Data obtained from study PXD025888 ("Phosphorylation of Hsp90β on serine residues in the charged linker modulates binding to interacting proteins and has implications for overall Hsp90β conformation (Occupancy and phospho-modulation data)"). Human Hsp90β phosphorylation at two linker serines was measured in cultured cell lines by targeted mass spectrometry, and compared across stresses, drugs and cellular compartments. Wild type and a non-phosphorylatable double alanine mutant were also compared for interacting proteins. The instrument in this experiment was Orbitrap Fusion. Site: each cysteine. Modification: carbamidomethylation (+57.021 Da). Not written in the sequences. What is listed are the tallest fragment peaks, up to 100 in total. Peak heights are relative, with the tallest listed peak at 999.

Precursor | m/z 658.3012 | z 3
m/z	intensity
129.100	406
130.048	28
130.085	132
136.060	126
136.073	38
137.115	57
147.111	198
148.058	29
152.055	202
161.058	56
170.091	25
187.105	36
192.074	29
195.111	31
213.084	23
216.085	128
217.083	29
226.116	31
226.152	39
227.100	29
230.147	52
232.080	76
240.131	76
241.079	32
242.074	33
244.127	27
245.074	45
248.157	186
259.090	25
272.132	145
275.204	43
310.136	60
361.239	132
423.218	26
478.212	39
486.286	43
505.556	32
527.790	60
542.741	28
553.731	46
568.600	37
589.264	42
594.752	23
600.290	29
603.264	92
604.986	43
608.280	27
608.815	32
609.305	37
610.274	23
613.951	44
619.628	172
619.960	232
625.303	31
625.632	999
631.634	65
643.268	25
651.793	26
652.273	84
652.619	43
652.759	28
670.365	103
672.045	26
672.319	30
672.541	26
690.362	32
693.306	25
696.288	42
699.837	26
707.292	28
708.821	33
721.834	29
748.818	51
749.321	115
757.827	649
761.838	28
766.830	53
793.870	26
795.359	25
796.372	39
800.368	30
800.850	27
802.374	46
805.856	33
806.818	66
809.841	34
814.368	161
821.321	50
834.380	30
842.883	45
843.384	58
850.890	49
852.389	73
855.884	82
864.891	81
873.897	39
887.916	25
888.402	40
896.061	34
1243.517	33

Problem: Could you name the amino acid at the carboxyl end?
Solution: K, that is, lysine.

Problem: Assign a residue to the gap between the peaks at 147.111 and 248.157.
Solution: Subtraction gives 101.046, which matches the residue mass of threonine (T) (101.048).

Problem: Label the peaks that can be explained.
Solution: parent-H3PO4^3+ (625.632); b13-H3PO4^2+ (757.827); y1-H2O (129.100); y1 (147.111); y2 (248.157); b14-H3PO4^2+ (814.368); b2 (272.132); y3 (361.239); y1-NH3 (130.085); y6 (670.365); b10-H3PO4^2+ (603.264); b15-H3PO4^2+ (864.891); b13^2+ (806.818); int(PPD) (310.136); y9^2+ (527.790); y2-H2O (230.147); b7-H3PO4 (821.321); b9-H3PO4^2+ (553.731); parent-NH3^3+ (652.619); b4-H3PO4 (478.212); int(PP) (195.111); int(EVPP) (423.218); b11-H3PO4^2+ (651.793); int(PD) (213.084)

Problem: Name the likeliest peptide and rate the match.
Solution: RDHS(ph)NNDREVPPDLTK (99%)

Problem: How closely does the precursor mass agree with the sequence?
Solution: Expected m/z 658.3006; deviation +0.9 ppm.

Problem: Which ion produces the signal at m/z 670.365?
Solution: m/z: 670.365 | Ion: y6 | Description: the last 6 residues (PPDLTK), charge 1+

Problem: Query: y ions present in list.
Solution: y1, y2, y3, y6 and y9.